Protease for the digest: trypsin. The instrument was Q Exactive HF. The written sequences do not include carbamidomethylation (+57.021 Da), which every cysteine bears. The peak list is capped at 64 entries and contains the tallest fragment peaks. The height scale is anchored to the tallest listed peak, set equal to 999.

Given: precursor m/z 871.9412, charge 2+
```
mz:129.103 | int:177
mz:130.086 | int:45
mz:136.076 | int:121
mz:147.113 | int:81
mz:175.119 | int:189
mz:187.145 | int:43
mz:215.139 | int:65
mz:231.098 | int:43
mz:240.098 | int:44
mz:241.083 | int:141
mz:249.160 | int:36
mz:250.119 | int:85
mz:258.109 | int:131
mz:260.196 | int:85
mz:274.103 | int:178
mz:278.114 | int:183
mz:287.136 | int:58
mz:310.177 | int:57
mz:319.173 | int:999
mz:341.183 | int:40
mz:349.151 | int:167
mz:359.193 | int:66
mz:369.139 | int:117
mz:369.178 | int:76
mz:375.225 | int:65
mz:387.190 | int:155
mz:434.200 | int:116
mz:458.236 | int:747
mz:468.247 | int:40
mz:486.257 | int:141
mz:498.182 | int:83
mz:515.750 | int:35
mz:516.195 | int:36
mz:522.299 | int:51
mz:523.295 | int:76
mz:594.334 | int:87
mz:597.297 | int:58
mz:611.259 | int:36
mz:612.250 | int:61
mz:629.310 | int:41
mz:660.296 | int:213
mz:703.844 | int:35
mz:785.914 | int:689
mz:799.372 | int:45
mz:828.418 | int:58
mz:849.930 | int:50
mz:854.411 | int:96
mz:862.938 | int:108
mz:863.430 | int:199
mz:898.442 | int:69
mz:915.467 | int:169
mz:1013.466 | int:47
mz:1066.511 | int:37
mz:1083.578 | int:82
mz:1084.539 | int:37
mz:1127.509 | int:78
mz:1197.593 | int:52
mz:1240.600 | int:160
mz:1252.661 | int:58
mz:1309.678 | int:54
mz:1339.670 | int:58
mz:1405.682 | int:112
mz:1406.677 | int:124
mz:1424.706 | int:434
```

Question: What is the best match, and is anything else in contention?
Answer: GDTLVLNDVRPEDSGR, probability 0.99

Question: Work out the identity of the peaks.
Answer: y1 = 175.119, internal TL-CO = 187.145, internal TL = 215.139, b3 = 274.103, y3 = 319.173, a4 = 359.193, b4-H2O = 369.178, b4 = 387.190, y4 = 434.200, y8++ = 458.236, b5-H2O = 468.247, b5 = 486.257, y9++ = 515.750, y11++ = 629.310, y6 = 660.296, b13-H2O++ = 703.844, y14++ = 785.914, y7-NH3 = 799.372, b8 = 828.418, prec-H2O++ = 862.938, prec-NH3++ = 863.430, y8-NH3 = 898.442, y8 = 915.467, y9-NH3 = 1013.466, b10 = 1083.578, y10-NH3 = 1127.509, y11-NH3 = 1240.600, b12 = 1309.678, y12-NH3 = 1339.670, b13 = 1424.706

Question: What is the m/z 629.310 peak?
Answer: The peak at m/z 629.310 is y11++: the last 11 residues (LNDVRPEDSGR), charge 2+.